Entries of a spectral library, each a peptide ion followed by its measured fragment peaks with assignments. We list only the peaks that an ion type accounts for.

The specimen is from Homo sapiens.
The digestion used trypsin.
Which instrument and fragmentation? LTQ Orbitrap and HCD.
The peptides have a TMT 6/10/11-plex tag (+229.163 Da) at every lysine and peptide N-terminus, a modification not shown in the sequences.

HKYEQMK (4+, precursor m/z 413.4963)
110.071 12 Imm-H
136.076 75 Imm-Y
184.118 35 b1++
230.171 100 intact tag
242.168 2 b2+++
265.118 2 YE-CO internal
293.114 1 YE internal
296.522 1 b3+++
339.235 6 a1
339.536 4 b4+++
359.252 2 y1-NH3
362.748 75 b2++
367.230 18 b1
376.276 59 y1
444.280 18 b3++
493.333 2 KY-CO internal
507.317 26 y2
508.801 23 b4++
521.330 1 KY internal
572.831 4 b5++
618.349 14 y3-NH3
635.376 4 y3
747.395 1 y4-NH3
764.420 1 y4
Match confidence: 0.99